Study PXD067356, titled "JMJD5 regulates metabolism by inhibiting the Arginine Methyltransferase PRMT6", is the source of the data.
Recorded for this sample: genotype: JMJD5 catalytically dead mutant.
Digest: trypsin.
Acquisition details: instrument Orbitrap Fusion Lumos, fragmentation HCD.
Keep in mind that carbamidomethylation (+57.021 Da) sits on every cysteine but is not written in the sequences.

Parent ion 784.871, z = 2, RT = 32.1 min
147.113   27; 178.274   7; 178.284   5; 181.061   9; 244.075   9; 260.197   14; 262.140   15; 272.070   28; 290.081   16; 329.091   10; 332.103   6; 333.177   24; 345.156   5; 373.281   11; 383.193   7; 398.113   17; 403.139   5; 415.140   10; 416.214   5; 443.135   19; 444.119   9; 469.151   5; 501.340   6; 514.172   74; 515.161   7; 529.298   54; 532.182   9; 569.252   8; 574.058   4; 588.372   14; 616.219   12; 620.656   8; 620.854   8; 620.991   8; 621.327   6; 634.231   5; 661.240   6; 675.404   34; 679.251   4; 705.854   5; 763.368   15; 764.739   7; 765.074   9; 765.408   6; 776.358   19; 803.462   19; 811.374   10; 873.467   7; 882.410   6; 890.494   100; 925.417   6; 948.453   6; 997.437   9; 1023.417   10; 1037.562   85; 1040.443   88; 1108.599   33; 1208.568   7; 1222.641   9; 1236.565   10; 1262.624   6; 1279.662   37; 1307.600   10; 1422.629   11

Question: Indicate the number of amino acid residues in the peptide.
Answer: 14 residues.

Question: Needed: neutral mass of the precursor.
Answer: 1567.727 Da = 2 × (m/z − 1.00728).

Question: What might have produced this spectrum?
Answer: ECGNAFSQSSQLIK [99%]

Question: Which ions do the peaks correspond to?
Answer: 147.113 -> y1 | 260.197 -> y2 | 272.070 -> b2-H2O | 290.081 -> b2 | 329.091 -> b3-H2O | 332.103 -> int(CGN) | 373.281 -> y3 | 403.139 -> int(CGNA) | 416.214 -> int(SSQL) | 443.135 -> b4-H2O | 444.119 -> b4-NH3 | 501.340 -> y4 | 514.172 -> b5-H2O | 515.161 -> b5-NH3 | 532.182 -> b5 | 588.372 -> y5 | 661.240 -> b6-H2O | 675.404 -> y6 | 679.251 -> b6 | 776.358 -> parent-NH3²⁺ | 803.462 -> y7 | 873.467 -> y8-NH3 | 890.494 -> y8 | 1037.562 -> y9 | 1108.599 -> y10 | 1222.641 -> y11 | 1279.662 -> y12 | 1422.629 -> b13

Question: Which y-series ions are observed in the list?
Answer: y1, y2, y3, y4, y5, y6, y7, y8, y9, y10, y11 and y12.

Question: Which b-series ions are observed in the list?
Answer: b2, b5, b6 and b13.